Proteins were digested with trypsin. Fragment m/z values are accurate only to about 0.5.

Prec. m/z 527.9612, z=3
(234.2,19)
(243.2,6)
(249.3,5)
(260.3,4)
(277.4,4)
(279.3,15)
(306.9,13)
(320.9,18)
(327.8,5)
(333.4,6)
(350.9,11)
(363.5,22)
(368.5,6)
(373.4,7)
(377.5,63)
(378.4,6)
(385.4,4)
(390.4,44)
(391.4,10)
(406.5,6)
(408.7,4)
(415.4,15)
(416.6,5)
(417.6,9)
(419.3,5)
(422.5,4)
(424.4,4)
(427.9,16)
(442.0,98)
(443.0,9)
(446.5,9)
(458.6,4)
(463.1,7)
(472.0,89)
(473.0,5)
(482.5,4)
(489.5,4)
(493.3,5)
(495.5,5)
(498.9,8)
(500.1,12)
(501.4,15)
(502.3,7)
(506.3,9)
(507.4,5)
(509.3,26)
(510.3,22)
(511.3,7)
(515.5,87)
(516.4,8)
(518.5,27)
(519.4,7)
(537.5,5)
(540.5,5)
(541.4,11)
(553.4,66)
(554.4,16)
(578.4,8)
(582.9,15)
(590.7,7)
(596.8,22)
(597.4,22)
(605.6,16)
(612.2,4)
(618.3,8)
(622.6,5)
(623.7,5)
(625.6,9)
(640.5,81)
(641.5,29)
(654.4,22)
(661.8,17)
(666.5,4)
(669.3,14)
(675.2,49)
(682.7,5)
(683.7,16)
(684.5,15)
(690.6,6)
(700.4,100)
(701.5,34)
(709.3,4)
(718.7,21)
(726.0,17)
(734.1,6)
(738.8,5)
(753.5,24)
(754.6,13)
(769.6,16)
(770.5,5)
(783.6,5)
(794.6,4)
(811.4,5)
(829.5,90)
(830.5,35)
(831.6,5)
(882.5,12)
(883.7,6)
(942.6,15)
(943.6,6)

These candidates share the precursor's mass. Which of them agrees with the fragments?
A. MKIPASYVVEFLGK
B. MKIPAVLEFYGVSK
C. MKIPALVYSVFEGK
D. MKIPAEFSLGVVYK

Answer B: MKIPAVLEFYGVSK. A count of matched b and y ions gives 8 for A, 28 for B, 18 for C and 9 for D.

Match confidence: very high
Fragment ions: 234.2 y2 | 260.3 b2 | 320.9 b6(2+) | 350.9 y6(2+) | 377.5 b7(2+) | 390.4 y4 | 391.4 y4 iso1 | 415.4 y7(2+) | 442.0 b8(2+) | 472.0 y8(2+) | 515.5 b9(2+) | 541.4 b5 | 553.4 y5 | 554.4 y5 iso1 | 605.6 y11(2+) | 625.6 b11(2+) | 640.5 b6 | 641.5 b6 iso1 | 675.2 b12(2+) | 700.4 y6 | 701.5 y6 iso1 | 718.7 b13(2+) | 726.0 y13(2+) | 753.5 b7 | 754.6 b7 iso1 | 829.5 y7 | 830.5 y7 iso1 | 882.5 b8 | 883.7 b8 iso1 | 942.6 y8 | 943.6 y8 iso1